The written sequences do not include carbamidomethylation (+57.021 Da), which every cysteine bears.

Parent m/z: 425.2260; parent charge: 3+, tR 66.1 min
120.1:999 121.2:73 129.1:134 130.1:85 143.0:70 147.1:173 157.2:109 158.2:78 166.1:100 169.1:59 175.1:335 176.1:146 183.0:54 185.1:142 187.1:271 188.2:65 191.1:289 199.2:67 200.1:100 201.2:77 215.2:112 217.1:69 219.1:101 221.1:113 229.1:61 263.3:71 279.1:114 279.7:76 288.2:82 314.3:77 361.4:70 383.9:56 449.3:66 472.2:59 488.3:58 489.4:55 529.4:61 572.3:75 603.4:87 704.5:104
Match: QKGKDADEAIAK
Estimated confidence: low, 55%
Annotated peaks: y1 = 147.1, y3²⁺ = 166.1, b5²⁺ = 279.1, y2-H2O = 200.1, b2-H2O²⁺ = 120.1, a2 = 229.1, y1-H2O or b2²⁺ = 129.1

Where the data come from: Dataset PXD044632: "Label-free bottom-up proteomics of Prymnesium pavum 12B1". The sample was prepared from Prymnesium parvum. Enzyme: trypsin. Run on Orbitrap Fusion, fragmented with HCD. Fragment tolerance: 0.5 m/z.